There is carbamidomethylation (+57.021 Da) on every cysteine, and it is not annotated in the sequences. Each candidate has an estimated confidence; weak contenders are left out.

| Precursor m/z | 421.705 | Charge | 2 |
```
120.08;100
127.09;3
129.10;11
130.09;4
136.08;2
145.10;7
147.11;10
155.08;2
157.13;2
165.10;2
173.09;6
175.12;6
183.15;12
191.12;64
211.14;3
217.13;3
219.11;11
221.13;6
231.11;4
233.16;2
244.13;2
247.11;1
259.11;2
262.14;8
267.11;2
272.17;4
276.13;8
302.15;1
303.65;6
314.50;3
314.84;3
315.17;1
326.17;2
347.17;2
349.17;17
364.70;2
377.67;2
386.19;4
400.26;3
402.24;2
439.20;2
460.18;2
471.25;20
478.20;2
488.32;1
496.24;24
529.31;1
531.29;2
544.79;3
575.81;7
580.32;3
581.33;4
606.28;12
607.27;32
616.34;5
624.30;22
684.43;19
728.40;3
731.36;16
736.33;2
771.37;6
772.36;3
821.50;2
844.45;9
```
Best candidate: AFQFSDK
Reliability: 99%
Elemental formula: C39H55N9O12 | Share of listed intensity explained: 64% | Protein's organism: Caenorhabditis elegans | Neutral mass: 841.395 Da
Peak assignments: 147.11 (y1); 262.14 (y2); 349.17 (y3); 496.24 (y4); 624.30 (y5); 771.37 (y6); 386.19 (y6^2+); 219.11 (b2); 347.17 (b3); 129.10 (y1-H2O); 130.09 (y1-NH3); 244.13 (y2-H2O); 606.28 (y5-H2O); 607.27 (y5-NH3); 303.65 (y5-H2O^2+); 377.67 (y6-NH3^2+); 191.12 (a2); 276.13 (FQ internal); 120.08 (imm. F)

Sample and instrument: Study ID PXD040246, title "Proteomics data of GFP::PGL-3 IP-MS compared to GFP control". The analysed material came from Caenorhabditis elegans. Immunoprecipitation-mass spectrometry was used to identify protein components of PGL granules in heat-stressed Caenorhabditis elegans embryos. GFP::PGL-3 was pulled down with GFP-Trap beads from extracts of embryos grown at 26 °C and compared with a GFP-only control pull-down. Recorded for this sample: material: embryos; treatment: heat stress (26 °C); extract: GFP-Trap immunoprecipitation. Protease: trypsin. Acquisition details: instrument Orbitrap Exploris 480, fragmentation HCD.